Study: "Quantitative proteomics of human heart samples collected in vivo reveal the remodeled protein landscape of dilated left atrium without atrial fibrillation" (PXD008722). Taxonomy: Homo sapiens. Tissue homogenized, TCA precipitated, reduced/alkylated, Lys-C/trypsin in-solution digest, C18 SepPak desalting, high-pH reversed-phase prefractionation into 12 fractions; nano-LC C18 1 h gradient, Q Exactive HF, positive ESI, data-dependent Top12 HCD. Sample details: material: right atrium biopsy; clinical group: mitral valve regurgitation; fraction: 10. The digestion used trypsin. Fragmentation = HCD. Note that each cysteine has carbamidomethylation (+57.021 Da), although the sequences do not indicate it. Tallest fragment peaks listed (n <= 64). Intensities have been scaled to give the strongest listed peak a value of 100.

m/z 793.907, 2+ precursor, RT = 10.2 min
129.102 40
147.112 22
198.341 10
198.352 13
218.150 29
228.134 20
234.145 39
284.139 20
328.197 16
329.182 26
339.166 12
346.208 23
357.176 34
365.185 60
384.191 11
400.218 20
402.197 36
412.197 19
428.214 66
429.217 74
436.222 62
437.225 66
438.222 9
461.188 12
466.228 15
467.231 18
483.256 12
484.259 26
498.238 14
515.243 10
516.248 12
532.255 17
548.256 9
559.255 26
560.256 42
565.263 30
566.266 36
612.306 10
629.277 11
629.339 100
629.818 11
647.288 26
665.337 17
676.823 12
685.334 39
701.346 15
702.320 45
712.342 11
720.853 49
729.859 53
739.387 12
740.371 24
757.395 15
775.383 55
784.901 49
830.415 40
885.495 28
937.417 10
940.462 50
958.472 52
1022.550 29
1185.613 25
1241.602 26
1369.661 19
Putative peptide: KGTDYHKQPWQAK - secure, 99%
Modified residues: none
Share of listed intensity explained: 52%
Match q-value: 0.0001
Order taken from the database: T3-D4, P9-W10
Ions assigned: 129.102: y1-H2O, 147.112: y1, 218.150: y2, 284.139: int(PW), 328.197: y3-H2O, 329.182: y3-NH3, 346.208: y3, 384.191: b4-H2O, 402.197: b4, 412.197: int(QPW), 565.263: b5, 612.306: y5-NH3, 629.339: y5, 676.823: b11-NH3^2+, 685.334: b11^2+, 701.346: y11^2+, 702.320: b6, 712.342: b12-NH3^2+, 720.853: b12^2+, 729.859: y12^2+, 740.371: y6-NH3, 757.395: y6, 784.901: p-H2O^2+, 830.415: b7, 885.495: y7, 940.462: b8-H2O, 958.472: b8, 1022.550: y8, 1185.613: y9, 1241.602: b10, 1369.661: b11